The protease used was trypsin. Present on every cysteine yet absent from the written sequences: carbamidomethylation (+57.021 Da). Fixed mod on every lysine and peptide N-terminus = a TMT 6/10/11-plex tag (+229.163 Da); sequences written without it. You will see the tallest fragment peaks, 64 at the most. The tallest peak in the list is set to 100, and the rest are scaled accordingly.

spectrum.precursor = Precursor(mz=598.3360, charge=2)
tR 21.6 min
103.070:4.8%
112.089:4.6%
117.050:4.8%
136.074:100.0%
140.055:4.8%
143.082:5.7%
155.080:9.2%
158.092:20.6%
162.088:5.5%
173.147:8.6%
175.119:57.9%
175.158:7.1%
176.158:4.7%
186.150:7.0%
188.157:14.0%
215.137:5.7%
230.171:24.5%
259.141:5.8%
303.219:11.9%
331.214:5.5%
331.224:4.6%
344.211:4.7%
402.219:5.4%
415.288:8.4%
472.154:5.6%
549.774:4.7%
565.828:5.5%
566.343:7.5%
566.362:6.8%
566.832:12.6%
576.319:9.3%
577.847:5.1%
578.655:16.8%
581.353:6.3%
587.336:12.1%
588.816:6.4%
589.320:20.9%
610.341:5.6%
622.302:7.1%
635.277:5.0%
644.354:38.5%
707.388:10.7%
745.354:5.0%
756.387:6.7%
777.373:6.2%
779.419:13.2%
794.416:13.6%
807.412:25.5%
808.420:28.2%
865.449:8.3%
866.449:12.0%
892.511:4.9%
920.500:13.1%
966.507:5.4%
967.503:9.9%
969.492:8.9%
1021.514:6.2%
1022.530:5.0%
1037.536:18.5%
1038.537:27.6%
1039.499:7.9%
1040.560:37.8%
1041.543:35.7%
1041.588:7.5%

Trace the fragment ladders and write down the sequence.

Given a precursor m/z of 598.3360 and a charge of 2+, the neutral mass equals 1194.657 Da.

From the C-terminus, the y series, with water plus one proton (19.018) as its origin:
y1 175.119: +156.101 = R
y ion 794.416: +619.297 = a gap that this step does not resolve
y ion 865.449: +71.033 = A
Last y ion to whole peptide (MH+): 330.22 = T with the terminal +229.16

b ladder from the N-terminus, baseline proton = 1.007:
b1 331.214: +330.207 = T with the terminal +229.16
b ion 587.336: +256.122 = maybe Q + Q
b ion 644.354: +57.018 = G
b ion 807.412: +163.058 = Y
b ion 920.500: +113.088 = L/I
From the final b ion to the whole peptide (MH+ minus water): 257.15 = a gap that may be R + T (this step gives no order)

b 587.336 plus y 794.416 differs from the neutral mass plus two protons by 185.08 = a gap that may be A + N, or G + Q (this step gives no order)
b 920.500 plus y 175.119 differs from the neutral mass plus two protons by 101.05 = T

These singly charged ions give only part of the sequence: TA(185.08 Da)GYLTR. L is written for L/I.

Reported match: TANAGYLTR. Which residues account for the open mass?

The gap of 185.08 is NA, calculated 185.080.
Peptide mass: 1194.656 Da (calculated).

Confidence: confident, 99%
Fragment assignments:
136.074	Imm-Y
158.092	y1-NH3
175.119	y1
215.137	int. LT
230.171	tag ion
259.141	y2-NH3
303.219	a1
331.214	b1
587.336	b4
589.320	precursor-H2O 2+
644.354	b5
779.419	a6
794.416	y7
807.412	b6
865.449	y8
892.511	a7
920.500	b7